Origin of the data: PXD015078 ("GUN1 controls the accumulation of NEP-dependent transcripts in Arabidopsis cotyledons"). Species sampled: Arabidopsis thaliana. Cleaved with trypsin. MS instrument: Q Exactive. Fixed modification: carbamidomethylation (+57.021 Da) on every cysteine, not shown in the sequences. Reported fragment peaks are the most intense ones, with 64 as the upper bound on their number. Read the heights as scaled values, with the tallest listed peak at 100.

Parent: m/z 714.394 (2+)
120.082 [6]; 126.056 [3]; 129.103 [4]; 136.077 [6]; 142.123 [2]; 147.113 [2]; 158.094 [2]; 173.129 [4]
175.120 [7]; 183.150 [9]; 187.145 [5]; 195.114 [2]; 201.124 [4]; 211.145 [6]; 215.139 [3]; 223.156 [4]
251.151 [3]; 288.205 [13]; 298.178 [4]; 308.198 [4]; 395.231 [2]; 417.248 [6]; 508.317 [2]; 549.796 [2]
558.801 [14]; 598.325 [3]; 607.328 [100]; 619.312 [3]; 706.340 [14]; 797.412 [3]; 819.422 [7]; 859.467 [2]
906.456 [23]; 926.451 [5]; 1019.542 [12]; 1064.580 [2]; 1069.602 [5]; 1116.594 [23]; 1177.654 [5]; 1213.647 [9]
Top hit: LTPPLSISSDELR, 0.99
Mods: none
Theoretical neutral mass: 1426.7668 Da
Bond coverage: 10 of 12
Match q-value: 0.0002
Observed mass: 1426.773 Da
Matched peaks:
120.082 [6] = ?; 126.056 [3] = ?; 129.103 [4] = ?; 136.077 [6] = ?; 142.123 [2] = ?; 147.113 [2] = ?; 158.094 [2] = y1-NH3; 173.129 [4] = LS-CO internal
175.120 [7] = y1; 183.150 [9] = PL-CO internal; 187.145 [5] = a2; 195.114 [2] = PP internal; 201.124 [4] = LS internal; 211.145 [6] = PL internal; 215.139 [3] = b2; 223.156 [4] = ?
251.151 [3] = ?; 288.205 [13] = y2; 298.178 [4] = PLS internal; 308.198 [4] = PPL internal; 395.231 [2] = PPLS internal; 417.248 [6] = y3; 508.317 [2] = PPLSI internal; 549.796 [2] = y10-H2O++
558.801 [14] = y10++; 598.325 [3] = y11-H2O++; 607.328 [100] = y11++; 619.312 [3] = y5; 706.340 [14] = y6; 797.412 [3] = ?; 819.422 [7] = y7; 859.467 [2] = ?
906.456 [23] = y8; 926.451 [5] = ?; 1019.542 [12] = y9; 1064.580 [2] = ?; 1069.602 [5] = ?; 1116.594 [23] = y10; 1177.654 [5] = ?; 1213.647 [9] = y11